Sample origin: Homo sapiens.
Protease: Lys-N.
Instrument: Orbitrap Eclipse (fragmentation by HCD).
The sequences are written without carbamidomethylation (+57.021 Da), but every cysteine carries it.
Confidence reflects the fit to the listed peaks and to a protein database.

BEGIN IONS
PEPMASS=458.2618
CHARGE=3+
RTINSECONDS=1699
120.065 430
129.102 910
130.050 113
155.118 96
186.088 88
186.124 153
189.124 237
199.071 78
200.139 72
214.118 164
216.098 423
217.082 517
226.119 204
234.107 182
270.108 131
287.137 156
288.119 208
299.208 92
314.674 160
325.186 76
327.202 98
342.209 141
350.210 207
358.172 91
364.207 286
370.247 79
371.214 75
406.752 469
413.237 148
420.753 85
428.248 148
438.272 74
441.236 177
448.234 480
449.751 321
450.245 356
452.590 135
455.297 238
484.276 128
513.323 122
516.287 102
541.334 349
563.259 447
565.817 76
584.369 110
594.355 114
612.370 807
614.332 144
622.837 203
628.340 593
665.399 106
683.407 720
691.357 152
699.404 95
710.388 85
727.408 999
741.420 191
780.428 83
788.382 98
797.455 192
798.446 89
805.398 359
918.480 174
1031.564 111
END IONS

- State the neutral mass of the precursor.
  Neutral mass: 1371.764 Da; formula: (m/z − 1.00728) × 3.

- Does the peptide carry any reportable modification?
  None.

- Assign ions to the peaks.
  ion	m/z
y3	448.23
y4	563.26
y6	805.40
b4	455.30
b2-NH3	226.12
y10^2+	622.84
y7	918.48
y5	691.36
y10-NH3^2+	614.33
b3	342.21
precursor-NH3^3+	452.59
y8	1031.56
b6-NH3	665.40
y8^2+	516.29
int(NVL)	327.20
y6-NH3	788.38
int(NKD)	358.17
b3-NH3	325.19
y9^2+	565.82
b4-NH3	438.27

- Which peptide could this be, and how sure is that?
  KNVLINKDIRC
Reliability: 99%
Probable second peptide in the scan: KAVELAANT (2+, m/z 458.76): y1 120.07, b2 200.14, y2 234.11, b3 299.21, b4 428.25, b5 541.33, b6 612.37, b7 683.41, b8 797.46